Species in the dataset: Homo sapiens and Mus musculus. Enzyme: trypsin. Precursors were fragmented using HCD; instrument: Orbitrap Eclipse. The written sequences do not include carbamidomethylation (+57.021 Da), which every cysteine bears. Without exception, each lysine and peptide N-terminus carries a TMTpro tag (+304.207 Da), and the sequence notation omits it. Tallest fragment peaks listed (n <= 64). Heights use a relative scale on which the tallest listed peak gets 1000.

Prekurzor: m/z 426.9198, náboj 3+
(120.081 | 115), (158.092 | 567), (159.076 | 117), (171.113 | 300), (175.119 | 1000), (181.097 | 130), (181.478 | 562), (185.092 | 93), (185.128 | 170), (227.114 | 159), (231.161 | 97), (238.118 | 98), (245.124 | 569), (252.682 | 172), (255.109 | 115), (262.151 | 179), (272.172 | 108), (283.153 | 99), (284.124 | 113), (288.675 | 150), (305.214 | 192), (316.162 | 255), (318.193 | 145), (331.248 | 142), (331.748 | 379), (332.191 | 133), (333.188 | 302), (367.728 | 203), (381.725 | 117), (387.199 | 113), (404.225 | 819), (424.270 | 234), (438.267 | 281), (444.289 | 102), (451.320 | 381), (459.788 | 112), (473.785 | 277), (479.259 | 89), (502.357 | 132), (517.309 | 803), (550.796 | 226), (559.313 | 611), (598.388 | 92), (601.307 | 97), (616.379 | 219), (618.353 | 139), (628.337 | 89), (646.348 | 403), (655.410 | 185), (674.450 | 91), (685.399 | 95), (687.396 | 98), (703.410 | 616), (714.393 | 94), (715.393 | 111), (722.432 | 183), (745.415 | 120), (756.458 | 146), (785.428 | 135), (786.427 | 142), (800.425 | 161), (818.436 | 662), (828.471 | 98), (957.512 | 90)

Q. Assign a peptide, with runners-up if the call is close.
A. {"RDSVLAASR": 0.99}

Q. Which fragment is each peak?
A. 158.092 is y1-NH3; 159.076 is AS internal; 175.119 is y1; 185.128 is LA internal; 231.161 is b1++; 245.124 is y2-NH3; 262.151 is y2; 288.675 is b2++; 305.214 is whole tag; 316.162 is y3-NH3; 332.191 is b3++; 333.188 is y3; 381.725 is b4++; 387.199 is y4-NH3; 404.225 is y4; 438.267 is b5++; 473.785 is b6++; 517.309 is y5; 559.313 is b2-NH3; 616.379 is y6; 646.348 is b3-NH3; 685.399 is y7-H2O; 703.410 is y7; 745.415 is b4-NH3; 800.425 is y8-H2O; 818.436 is y8

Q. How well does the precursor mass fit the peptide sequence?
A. Theory gives m/z 426.9198; the error is then -0.1 ppm.

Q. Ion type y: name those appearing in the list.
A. y1, y2, y3, y4, y5, y6, y7 and y8.